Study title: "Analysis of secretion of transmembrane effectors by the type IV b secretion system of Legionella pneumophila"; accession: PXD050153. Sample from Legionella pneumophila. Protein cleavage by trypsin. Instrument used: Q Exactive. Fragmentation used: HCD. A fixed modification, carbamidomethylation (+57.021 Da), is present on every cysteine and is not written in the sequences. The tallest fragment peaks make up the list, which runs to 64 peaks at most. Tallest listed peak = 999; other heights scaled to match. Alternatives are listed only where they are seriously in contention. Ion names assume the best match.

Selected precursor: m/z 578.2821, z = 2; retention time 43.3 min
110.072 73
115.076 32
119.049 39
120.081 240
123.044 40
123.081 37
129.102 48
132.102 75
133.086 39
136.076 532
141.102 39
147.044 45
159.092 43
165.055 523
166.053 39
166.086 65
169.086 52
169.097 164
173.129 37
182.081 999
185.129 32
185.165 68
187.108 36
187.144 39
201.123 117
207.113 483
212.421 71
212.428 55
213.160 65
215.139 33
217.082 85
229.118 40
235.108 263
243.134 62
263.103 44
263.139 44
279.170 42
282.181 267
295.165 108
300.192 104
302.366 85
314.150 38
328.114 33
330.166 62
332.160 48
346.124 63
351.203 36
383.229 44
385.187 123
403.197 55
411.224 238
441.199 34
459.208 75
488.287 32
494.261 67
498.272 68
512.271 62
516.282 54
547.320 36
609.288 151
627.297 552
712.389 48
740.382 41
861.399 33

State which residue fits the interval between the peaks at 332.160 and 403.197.
Here the gap is 71.037, a match for alanine (A) with its residue mass of 71.037.

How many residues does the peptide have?
Residue count: 10.

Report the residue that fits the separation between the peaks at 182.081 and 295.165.
Subtraction gives 113.084, which matches the residue mass of leucine or isoleucine (L/I) (113.084).

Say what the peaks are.
182.081 is y1, 627.297 is internal PALETD, 136.076 is imm Y, 207.113 is a2, 282.181 is internal PAL, 235.108 is b2, 120.081 is imm F, 411.224 is internal PALE, 169.097 is internal PA, 385.187 is b4-H2O, 201.123 is internal DI-CO, 295.165 is y2, 217.082 is internal TD, 459.208 is internal LETD, 498.272 is b5-H2O, 346.124 is internal ETD, 243.134 is internal LE, 512.271 is internal PALET, 330.166 is internal TDI, 403.197 is b4, 516.282 is b5, 332.160 is b3, 229.118 is internal DI, 141.102 is internal PA-CO, 314.150 is b3-H2O, 215.139 is internal LE-CO, 328.114 is internal ETD-H2O, 861.399 is b8, 488.287 is a5, 185.129 is internal AL

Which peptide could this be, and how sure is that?
SFPALETDIY (99%)

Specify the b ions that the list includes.
b2, b3, b4, b5 and b8.

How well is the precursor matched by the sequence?
Theoretical m/z 578.2821; mass error +0.1 ppm.